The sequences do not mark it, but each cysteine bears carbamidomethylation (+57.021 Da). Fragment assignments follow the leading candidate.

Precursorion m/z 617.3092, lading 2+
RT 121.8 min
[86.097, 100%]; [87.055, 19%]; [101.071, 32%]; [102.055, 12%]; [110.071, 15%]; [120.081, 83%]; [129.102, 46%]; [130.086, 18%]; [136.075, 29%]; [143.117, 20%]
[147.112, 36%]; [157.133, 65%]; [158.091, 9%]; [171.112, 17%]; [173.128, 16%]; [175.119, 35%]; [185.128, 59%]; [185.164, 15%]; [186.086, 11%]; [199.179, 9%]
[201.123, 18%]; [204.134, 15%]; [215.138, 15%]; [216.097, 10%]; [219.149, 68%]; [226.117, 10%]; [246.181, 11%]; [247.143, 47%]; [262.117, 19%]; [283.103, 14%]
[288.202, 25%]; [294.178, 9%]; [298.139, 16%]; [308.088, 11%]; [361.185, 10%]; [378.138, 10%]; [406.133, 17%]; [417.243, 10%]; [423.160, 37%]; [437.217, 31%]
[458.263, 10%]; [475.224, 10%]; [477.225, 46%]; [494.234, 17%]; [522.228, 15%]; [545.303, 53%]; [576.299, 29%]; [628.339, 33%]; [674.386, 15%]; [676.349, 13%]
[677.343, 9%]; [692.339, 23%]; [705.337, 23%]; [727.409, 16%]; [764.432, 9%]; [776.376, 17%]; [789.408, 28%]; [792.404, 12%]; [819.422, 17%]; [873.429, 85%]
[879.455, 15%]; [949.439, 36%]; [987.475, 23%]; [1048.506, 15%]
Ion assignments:
- 87.06: imm. N
- 102.06: imm. E
- 120.08: imm. F
- 129.10: y(1)-18
- 130.09: y(1)-17
- 147.11: y(1)
- 204.13: y(2)
- 219.15: a(2)
- 247.14: b(2)
- 298.14: PAE internal
- 361.19: b(3)
- 437.22: y(9)^2
- 477.23: y(5)
- 494.23: y(10)^2
- 576.30: y(6)
- 705.34: y(7)
- 776.38: y(8)
- 873.43: y(9)
- 987.48: y(10)
Sequence: VFNPAEVGSEGK (confidence 0.99)
PTMs: none
Elemental formula: C54H84N14O19
Monoisotopic mass: 1232.6037 Da
Share of listed intensity explained: 40%
Cleavages seen: 8 of 11
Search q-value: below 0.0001
Protein's organism: Danio rerio
Order taken from the database: V1-F2, G8-E10

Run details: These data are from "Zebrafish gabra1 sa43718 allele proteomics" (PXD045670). Sample organism: Danio rerio. Proteolysis was carried out with trypsin. Note that the instrument was Q Exactive.